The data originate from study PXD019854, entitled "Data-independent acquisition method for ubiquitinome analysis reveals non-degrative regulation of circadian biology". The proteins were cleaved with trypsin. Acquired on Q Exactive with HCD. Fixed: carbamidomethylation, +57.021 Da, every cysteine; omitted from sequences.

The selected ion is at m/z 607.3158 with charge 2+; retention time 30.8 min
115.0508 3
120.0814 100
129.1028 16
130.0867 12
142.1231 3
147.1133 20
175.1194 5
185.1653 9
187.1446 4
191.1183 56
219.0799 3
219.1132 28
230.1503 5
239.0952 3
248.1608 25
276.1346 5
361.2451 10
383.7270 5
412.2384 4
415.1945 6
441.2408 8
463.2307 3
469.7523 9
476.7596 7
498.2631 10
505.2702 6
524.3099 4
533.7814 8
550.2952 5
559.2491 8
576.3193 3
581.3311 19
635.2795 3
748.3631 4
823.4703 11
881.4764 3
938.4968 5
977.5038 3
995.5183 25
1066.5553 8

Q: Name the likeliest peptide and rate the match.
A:
- FAGDK(+114.04)GYLTK (99%)

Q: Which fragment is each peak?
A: 120.0814: Imm-F | 129.1028: y1-H2O+ | 130.0867: y1-NH3+ | 147.1133: y1+ | 191.1183: a2+ | 219.1132: b2+ | 230.1503: y2-H2O+ | 248.1608: y2+ | 276.1346: b3+ | 361.2451: y3+ | 412.2384: y6++ | 415.1945: internal-GDK(+114.04) | 463.2307: internal-K(+114.04)GY | 469.7523: y7++ | 498.2631: y8++ | 524.3099: y4+ | 533.7814: y9++ | 576.3193: internal-K(+114.04)GYL | 581.3311: y5+ | 823.4703: y6+ | 938.4968: y7+ | 977.5038: y8-H2O+ | 995.5183: y8+ | 1066.5553: y9+

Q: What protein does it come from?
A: Protein S100-A10 (S100A10, P60903), residues 19 to 28.

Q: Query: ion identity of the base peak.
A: That peak, m/z 120.0814, is Imm-F: the immonium ion of phenylalanine.

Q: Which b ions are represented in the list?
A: b2 and b3.

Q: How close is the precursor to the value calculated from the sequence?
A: The calculated m/z comes out at 607.3142, for an error of +2.6 ppm.